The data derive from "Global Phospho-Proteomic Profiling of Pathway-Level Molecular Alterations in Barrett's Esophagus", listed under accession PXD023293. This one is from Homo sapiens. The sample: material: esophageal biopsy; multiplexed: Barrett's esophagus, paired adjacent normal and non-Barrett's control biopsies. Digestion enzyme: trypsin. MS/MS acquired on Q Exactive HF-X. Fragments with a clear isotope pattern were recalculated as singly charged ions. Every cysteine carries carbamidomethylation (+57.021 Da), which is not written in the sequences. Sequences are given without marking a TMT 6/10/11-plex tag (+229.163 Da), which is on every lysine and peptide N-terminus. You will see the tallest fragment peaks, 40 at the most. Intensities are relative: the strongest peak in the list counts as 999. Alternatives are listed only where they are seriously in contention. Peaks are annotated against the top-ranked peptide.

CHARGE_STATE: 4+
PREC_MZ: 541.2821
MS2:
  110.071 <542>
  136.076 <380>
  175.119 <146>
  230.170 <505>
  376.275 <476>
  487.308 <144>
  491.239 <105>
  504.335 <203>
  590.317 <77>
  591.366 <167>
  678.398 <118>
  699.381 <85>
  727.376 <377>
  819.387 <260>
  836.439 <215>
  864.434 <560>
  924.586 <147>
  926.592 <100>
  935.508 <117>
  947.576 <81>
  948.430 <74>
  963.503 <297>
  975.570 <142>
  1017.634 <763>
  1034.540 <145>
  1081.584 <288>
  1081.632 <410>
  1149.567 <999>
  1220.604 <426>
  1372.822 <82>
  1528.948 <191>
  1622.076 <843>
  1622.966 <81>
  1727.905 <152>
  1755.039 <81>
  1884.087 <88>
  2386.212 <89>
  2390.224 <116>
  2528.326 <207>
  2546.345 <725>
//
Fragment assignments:
- 110.071: imm. H
- 136.076: imm. Y
- 230.170: tag ion
- 376.275: y1
- 487.308: y2-NH3
- 504.335: y2
- 590.317: b3
- 591.366: y3
- 678.398: y4
- 699.381: a4
- 727.376: b4
- 836.439: a5
- 864.434: b5
- 935.508: a6
- 963.503: b6
- 1034.540: b7
- 1149.567: b8
- 1220.604: b9
Top hit: CLSHHVADAYTSSQK
Reliability: high
Precursor error: +0.1 ppm
Matched intensity: 53%
Protein match: Torsin-1A-interacting protein 2 (TOR1AIP2, Q8NFQ8)
Position in protein: 310-324
Organism: Homo sapiens
Measured neutral mass: 2161.099 Da